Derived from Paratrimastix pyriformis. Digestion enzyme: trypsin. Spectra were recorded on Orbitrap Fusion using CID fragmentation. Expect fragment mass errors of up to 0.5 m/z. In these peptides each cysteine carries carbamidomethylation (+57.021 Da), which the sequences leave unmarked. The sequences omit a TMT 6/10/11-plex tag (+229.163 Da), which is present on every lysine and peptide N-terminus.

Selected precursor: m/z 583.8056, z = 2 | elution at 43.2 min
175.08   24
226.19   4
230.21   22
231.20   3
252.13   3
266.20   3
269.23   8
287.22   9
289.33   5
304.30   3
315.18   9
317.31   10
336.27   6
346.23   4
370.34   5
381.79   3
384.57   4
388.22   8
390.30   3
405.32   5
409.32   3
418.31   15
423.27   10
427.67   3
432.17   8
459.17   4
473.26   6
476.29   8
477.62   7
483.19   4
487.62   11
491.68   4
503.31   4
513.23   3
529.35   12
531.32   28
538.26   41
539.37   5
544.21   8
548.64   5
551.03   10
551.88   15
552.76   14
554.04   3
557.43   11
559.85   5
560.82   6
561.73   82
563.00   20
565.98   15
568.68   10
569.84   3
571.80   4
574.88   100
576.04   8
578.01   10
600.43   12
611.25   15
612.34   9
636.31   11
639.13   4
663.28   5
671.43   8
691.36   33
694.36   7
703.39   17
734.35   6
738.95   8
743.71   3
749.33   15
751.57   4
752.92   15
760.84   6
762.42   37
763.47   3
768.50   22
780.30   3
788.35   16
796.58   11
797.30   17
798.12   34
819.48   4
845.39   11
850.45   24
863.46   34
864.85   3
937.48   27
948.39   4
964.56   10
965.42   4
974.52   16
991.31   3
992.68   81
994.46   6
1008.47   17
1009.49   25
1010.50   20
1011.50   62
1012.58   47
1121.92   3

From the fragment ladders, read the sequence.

Charge 2+ and m/z 583.8056 put the neutral mass of the precursor at 1165.597 Da.

y series read C-terminus first; origin at water plus a proton (19.018):
y1 175.08: +156.06 = R
y2 304.30: +129.22 = E
y3 405.32: +101.02 = T
y4 476.29: +70.97 = A
y5 636.31: +160.02 = C(+57.02)
y6 749.33: +113.02 = L/I
y7 850.45: +101.12 = T
Step from the last y ion to MH+: 316.15 = S with the terminal +229.16

b ions, from the N-terminus, starting at a proton (1.007):
b1 317.31: +316.30 = S with the terminal +229.16
b2 418.31: +101.00 = T
b3 531.32: +113.01 = L/I
b4 691.36: +160.04 = C(+57.02)
b5 762.42: +71.06 = A
b6 863.46: +101.04 = T
b7 992.68: +129.22 = E
Delta (MH+ - H2O - last b): 155.91 = R

The peptide in the match is STLCATER, at 1165.596 Da by calculation. Telling L from I takes more than these masses.

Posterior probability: 99%
Matched peaks:
| m/z | ion |
|---|---|
| 574.88 | precursor-H2O(2+) |
| 992.68 | b7 |
| 762.42 | b5 |
| 863.46 | b6 |
| 691.36 | b4 |
| 531.32 | b3 |
| 850.45 | y7 |
| 175.08 | y1 |
| 974.52 | b7-H2O |
| 749.33 | y6 |
| 418.31 | b2 |
| 845.39 | b6-H2O |
| 636.31 | y5 |
| 317.31 | b1 |
| 287.22 | y2-NH3 |
| 476.29 | y4 |
| 388.22 | y3-NH3 |
| 405.32 | y3 |
| 503.31 | a3 |
| 513.23 | b3-H2O |
| 763.47 | b5 iso1 |
| 304.30 | y2 |
| 390.30 | a2 |